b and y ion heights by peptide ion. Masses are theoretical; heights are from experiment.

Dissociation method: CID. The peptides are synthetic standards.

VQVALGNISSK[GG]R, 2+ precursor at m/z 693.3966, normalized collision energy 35
228.134 180 <b2>
327.203 170 <b3>
398.240 120 <b4>
417.257 60 <y2>
438.238 20 <y7^2>
494.780 80 <y8^2>
504.289 170 <y3>
511.324 180 <b5>
530.299 30 <y9^2>
568.345 70 <b6>
579.833 410 <y10^2>
591.321 539 <y4>
643.862 50 <y11^2>
682.388 40 <b7>
704.405 140 <y5>
795.472 170 <b8>
818.448 200 <y6>
875.469 999 <y7>
882.504 50 <b9>
969.536 20 <b10>
988.553 370 <y8>
1059.591 380 <y9>
1158.659 250 <y10>
1211.674 40 <b11>

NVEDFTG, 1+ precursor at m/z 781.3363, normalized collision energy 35
343.161 60 <b3>
439.182 20 <y4>
458.188 190 <b4>
568.225 130 <y5>
605.257 789 <b5>
667.293 10 <y6>
706.304 999 <b6>

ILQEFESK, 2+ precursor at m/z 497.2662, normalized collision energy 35
227.175 280 <b2>
234.145 80 <y2>
355.234 80 <b3>
363.187 30 <y3>
384.182 140 <y6^2>
440.724 70 <y7^2>
484.277 40 <b4>
510.256 80 <y4>
631.345 10 <b5>
639.298 240 <y5>
760.388 50 <b6>
767.357 999 <y6>
847.420 10 <b7>
880.441 90 <y7>

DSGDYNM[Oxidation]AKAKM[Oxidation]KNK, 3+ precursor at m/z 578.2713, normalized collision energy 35
203.066 50 <b2>
260.088 10 <b3>
368.213 20 <y6^2>
375.115 70 <b4>
467.779 10 <y8^2>
499.698 60 <b9^2>
535.216 50 <b10^2>
536.286 20 <y4>
538.178 30 <b5>
598.318 100 <y10^2>
599.264 20 <b11^2>
664.381 10 <y5>
679.850 420 <y11^2>
735.418 10 <y6>
736.829 50 <b13^2>
737.363 240 <y12^2>
765.874 999 <y13^2>
793.851 100 <b14^2>
799.256 10 <b7>
809.390 10 <y14^2>

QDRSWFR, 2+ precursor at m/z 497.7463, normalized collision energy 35
175.119 140 <y1>
244.093 20 <b2>
322.187 120 <y2>
376.204 999 <y5^2>
400.194 40 <b3>
410.690 20 <b6^2>
433.717 50 <y6^2>
487.226 30 <b4>
508.267 90 <y3>
595.299 190 <y4>
673.305 80 <b5>
820.374 190 <b6>

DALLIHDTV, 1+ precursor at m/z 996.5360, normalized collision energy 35
300.155 90 <b3>
413.239 260 <b4>
471.220 869 <y4>
526.324 190 <b5>
584.304 320 <y5>
663.382 689 <b6>
697.388 160 <y6>
778.409 999 <b7>
810.472 130 <y7>
879.457 849 <b8>
881.509 250 <y8>

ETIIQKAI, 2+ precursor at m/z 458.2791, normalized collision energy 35
132.102 87 <y1>
203.139 174 <y2>
231.098 782 <b2>
286.692 87 <y5^2>
331.234 999 <y3>
343.234 130 <y6^2>
344.182 87 <b3>
392.732 434 <b7^2>
393.758 43 <y7^2>
572.377 608 <y5>
685.461 261 <y6>
713.419 87 <b6>
784.456 478 <b7>

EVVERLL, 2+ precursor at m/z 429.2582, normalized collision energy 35
132.102 190 <y1>
229.118 270 <b2>
245.186 130 <y2>
315.203 999 <y5^2>
328.187 50 <b3>
363.711 20 <b6^2>
401.287 819 <y3>
457.229 50 <b4>
530.330 909 <y4>
613.330 10 <b5>
629.398 440 <y5>
726.414 50 <b6>

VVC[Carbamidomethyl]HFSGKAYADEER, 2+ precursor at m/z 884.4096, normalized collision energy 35
304.162 140 <y2>
359.175 40 <b3>
427.188 10 <y7^2>
433.204 280 <y3>
496.234 90 <b4>
548.231 70 <y4>
610.798 10 <b11^2>
619.268 150 <y5>
636.796 50 <y11^2>
643.302 240 <b5>
705.326 380 <y12^2>
730.334 120 <b6>
782.332 320 <y6>
785.341 989 <y13^2>
787.356 80 <b7>
797.354 10 <b14^2>
834.875 190 <y14^2>
853.369 509 <y7>
915.451 140 <b8>
981.464 140 <y8>
986.488 50 <b9>
1038.485 430 <y9>
1125.517 999 <y10>
1149.551 110 <b10>
1220.588 70 <b11>
1272.585 599 <y11>
1335.615 310 <b12>
1409.644 160 <y12>
1464.658 140 <b13>
1569.675 40 <y13>
1593.700 70 <b14>